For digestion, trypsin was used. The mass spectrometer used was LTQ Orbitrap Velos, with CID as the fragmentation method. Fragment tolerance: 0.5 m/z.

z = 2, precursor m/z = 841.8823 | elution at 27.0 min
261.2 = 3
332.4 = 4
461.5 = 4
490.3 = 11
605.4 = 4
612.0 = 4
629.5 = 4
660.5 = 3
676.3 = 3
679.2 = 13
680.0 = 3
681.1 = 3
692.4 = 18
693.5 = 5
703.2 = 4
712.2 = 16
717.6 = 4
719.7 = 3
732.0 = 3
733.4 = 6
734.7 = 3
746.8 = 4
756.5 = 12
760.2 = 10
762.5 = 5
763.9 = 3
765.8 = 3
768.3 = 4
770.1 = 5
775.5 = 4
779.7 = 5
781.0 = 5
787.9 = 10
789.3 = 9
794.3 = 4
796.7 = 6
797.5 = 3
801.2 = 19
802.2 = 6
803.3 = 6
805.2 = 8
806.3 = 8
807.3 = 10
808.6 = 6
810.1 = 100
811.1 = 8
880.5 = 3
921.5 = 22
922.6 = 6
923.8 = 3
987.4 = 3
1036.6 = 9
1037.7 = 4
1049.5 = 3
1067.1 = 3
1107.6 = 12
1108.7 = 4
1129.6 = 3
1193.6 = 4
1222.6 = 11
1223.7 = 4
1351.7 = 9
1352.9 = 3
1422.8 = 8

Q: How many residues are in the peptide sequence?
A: 15 residues long.

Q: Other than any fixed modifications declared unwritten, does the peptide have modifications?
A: Yes, namely oxidation on M1.

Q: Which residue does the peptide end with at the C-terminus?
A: R, arginine.

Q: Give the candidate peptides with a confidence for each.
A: M(+15.99)LAEDADTKSDEVSR
Confidence: 99%

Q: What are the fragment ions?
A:
490.3  y4
605.4  y5
692.4  y6
921.5  y8
1036.6  y9
1107.6  y10
1222.6  y11
612.0  y11^2
1351.7  y12
1422.8  y13
712.2  y13^2
261.2  b2
332.4  b3
1193.6  b11
629.5  b6-H2O
693.5  y6 13C
922.6  y8 13C
1037.7  y9 13C
1108.7  y10 13C
1223.7  y11 13C
1352.9  y12 13C

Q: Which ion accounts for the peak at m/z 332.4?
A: The ion b3 accounts for m/z 332.4: the first 3 residues (MLA), charge 1+.

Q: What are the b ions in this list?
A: b2, b3 and b11.